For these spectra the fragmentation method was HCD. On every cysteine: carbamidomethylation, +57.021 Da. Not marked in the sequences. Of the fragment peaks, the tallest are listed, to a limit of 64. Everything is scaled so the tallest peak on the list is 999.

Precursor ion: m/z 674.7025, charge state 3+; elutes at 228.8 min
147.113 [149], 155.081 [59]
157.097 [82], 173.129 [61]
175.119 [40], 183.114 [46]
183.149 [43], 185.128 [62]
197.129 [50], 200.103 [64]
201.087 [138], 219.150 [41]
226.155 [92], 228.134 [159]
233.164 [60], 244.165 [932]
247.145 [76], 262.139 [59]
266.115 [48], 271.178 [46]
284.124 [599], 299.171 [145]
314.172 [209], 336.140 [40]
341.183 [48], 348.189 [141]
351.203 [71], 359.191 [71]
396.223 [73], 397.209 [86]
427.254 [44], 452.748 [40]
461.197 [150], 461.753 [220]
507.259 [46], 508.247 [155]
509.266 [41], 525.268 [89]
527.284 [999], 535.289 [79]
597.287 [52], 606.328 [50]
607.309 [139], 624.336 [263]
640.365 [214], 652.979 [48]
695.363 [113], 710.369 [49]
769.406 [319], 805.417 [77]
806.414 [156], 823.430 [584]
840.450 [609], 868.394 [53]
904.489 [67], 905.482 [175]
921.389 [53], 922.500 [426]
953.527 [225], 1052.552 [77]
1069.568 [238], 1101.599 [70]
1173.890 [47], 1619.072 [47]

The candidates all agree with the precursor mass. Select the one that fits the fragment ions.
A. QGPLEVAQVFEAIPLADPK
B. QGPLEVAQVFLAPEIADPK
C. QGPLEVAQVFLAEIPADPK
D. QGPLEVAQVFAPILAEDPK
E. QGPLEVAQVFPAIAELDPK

Selected: C, QGPLEVAQVFLAEIPADPK.

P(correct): 99%
Peak identities: 147.113 (y1); 244.165 (y2); 359.191 (y3); 527.284 (y5); 640.365 (y6); 769.406 (y7); 840.450 (y8); 953.527 (y9); 396.223 (b4); 525.268 (b5); 624.336 (b6); 695.363 (b7); 823.430 (b8); 922.500 (b9); 1069.568 (b10); 226.155 (y2-H2O); 341.183 (y3-H2O); 509.266 (y5-H2O); 266.115 (b3-NH3); 507.259 (b5-H2O); 508.247 (b5-NH3); 606.328 (b6-H2O); 607.309 (b6-NH3); 805.417 (b8-H2O); 806.414 (b8-NH3); 904.489 (b9-H2O); 905.482 (b9-NH3); 1052.552 (b10-NH3); 155.081 (GP internal); 185.128 (LA internal); 200.103 (AQ internal); 201.087 (AE internal); 219.150 (VF-CO internal); 228.134 (QV internal); 247.145 (VF internal); 284.124 (PAD internal); 299.171 (VAQ internal); 314.172 (LAE internal); 397.209 (GPLE internal); 427.254 (LAEI internal)